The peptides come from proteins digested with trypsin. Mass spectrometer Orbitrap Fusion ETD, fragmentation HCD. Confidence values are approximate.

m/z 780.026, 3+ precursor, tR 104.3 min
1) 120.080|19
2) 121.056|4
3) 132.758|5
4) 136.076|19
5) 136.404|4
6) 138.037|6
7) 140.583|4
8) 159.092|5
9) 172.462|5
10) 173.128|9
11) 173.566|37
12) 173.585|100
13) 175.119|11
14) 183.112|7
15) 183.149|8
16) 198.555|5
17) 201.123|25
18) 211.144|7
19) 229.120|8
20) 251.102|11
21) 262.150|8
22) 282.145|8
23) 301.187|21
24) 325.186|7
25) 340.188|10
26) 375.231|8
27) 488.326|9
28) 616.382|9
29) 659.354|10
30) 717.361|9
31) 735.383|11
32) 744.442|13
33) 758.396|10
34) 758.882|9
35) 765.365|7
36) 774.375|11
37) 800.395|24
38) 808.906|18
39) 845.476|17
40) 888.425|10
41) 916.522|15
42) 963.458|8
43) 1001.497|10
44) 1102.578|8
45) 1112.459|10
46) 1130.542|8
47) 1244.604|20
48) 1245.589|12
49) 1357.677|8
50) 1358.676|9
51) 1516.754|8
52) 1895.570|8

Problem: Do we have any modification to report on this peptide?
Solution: Yes. Present: methylthio (MMTS) blocking on C4 and methylthio (MMTS) blocking on C17.

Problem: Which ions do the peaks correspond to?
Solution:
  173.13 a2
  175.12 y1
  183.11 b2-18
  201.12 b2
  375.23 y3
  488.33 y4
  774.38 y6
  800.40 y14-17(2+)
  808.91 y14(2+)
  888.43 y7
  1001.50 y8
  1130.54 y9
  1244.60 y10
  1357.68 y11
  1358.68 y11 13C

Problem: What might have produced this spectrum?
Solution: LSSC(mmts)DGLTSAINELNHC(mmts)LSLR
Confidence: very strong